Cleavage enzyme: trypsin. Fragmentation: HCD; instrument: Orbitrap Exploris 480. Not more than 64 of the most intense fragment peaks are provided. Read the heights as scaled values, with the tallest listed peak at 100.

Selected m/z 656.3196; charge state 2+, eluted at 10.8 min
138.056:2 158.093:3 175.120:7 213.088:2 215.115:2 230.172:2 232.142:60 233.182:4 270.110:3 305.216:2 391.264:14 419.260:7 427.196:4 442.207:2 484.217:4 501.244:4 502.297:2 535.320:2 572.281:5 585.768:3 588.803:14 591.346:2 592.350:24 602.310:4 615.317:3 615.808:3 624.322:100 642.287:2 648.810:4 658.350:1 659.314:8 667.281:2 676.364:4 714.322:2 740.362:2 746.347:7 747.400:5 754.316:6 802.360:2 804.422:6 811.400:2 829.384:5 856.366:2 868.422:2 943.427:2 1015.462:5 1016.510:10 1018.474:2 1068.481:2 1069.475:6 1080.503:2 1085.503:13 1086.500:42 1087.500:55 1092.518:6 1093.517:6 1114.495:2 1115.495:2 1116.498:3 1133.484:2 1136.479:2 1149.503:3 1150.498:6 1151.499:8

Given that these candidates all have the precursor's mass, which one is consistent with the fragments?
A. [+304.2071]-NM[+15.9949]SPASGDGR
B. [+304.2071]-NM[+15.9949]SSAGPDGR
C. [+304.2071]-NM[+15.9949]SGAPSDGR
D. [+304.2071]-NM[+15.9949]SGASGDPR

Choose B, [+304.2071]-NM[+15.9949]SSAGPDGR.

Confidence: 99%
Ion assignments:
m/z 175.120: y1
m/z 232.142: y2
m/z 501.244: y5
m/z 572.281: y6
m/z 659.314: y7
m/z 746.347: y8
m/z 419.260: b1
m/z 740.362: b4
m/z 811.400: b5
m/z 868.422: b6
m/z 1080.503: b8
m/z 158.093: y1-NH3
m/z 215.115: y2-NH3
m/z 427.196: y4-NH3
m/z 484.217: y5-NH3
m/z 642.287: y7-NH3
m/z 829.384: y9-CH4SO
m/z 502.297: b2-CH4SO
m/z 676.364: b4-CH4SO
m/z 747.400: b5-CH4SO
m/z 804.422: b6-CH4SO
m/z 1016.510: b8-CH4SO
m/z 391.264: a1
m/z 624.322: precursor-CH4SO(2+)
m/z 270.110: int. GPD
m/z 305.216: cleaved tag